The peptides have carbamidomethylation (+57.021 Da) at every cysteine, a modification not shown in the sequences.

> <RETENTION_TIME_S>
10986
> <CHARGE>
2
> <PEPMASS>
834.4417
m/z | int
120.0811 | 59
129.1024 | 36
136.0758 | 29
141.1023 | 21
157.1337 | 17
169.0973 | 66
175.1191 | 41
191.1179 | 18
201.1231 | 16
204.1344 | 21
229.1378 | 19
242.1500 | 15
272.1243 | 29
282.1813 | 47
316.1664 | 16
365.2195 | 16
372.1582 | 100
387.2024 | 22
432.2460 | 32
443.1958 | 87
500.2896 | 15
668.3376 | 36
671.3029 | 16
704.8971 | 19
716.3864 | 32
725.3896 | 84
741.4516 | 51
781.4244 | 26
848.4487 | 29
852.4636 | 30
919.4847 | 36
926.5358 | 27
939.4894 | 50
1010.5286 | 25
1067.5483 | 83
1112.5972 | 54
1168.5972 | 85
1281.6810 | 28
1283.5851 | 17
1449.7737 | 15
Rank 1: AFPALTGASAISFASTR - 99%
Modifications: none; Calculated monoisotopic mass: 1666.8679 Da; Error: +0.6 ppm; Explained intensity: 56%; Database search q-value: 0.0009; Order not shown by the fragments: A1-F2, S12-T16
Peak annotations: 175.1191 = y1+ | 668.3376 = y6+ | 781.4244 = y7+ | 852.4636 = y8+ | 939.4894 = y9+ | 1010.5286 = y10+ | 1067.5483 = y11+ | 1168.5972 = y12+ | 1281.6810 = y13+ | 1449.7737 = y15+ | 725.3896 = y15++ | 316.1664 = b3+ | 387.2024 = b4+ | 500.2896 = b5+ | 716.3864 = y15-H2O++ | 191.1179 = a2+ | 141.1023 = internal-PA-CO | 169.0973 = internal-PA | 201.1231 = internal-IS | 282.1813 = internal-PAL | 120.0811 = immonium F

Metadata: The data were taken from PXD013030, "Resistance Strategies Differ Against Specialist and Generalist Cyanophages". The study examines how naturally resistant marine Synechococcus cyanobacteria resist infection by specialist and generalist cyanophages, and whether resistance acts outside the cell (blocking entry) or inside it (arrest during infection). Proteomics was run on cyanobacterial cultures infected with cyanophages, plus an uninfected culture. The sample: organism: Synechococcus; treatment: cyanophage infection. Proteins were digested with trypsin. Mass spectrometer Q Exactive, fragmentation HCD.